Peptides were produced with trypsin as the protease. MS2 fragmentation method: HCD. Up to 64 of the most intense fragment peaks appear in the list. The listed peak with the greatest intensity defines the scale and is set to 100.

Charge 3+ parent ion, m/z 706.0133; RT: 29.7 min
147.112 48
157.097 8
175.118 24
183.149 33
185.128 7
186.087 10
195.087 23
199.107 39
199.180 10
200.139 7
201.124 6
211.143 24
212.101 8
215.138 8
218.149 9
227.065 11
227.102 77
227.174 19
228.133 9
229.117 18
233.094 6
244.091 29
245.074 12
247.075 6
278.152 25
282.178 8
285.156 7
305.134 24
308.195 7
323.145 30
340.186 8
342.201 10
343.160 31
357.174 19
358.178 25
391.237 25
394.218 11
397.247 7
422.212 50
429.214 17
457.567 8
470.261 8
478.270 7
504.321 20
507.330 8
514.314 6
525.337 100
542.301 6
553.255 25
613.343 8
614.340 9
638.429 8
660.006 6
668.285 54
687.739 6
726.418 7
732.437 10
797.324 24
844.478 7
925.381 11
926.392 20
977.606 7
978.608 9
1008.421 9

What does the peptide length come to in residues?
It contains 18 residues.

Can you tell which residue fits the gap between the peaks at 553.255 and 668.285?
Difference 115.030, in line with aspartate (D) (residue mass 115.027).

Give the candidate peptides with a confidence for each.
* HGQVMDEQTMVQDILLMK: 0.99

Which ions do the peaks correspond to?
* 147.112 = y1
* 195.087 = b2
* 278.152 = y2
* 285.156 = GQV internal
* 305.134 = b3-H2O
* 323.145 = b3
* 342.201 = DIL internal
* 343.160 = VQD internal
* 357.174 = QDI internal
* 391.237 = y3
* 394.218 = a4
* 422.212 = b4
* 470.261 = QDIL internal
* 504.321 = y4
* 553.255 = b5
* 668.285 = b6
* 732.437 = y6
* 797.324 = b7
* 925.381 = b8
* 1008.421 = b9-H2O

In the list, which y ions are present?
y1, y2, y3, y4 and y6.

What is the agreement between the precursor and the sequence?
The error is +0.9 ppm, given a calculated m/z of 706.0127.

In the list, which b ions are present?
b2, b3, b4, b5, b6, b7 and b8.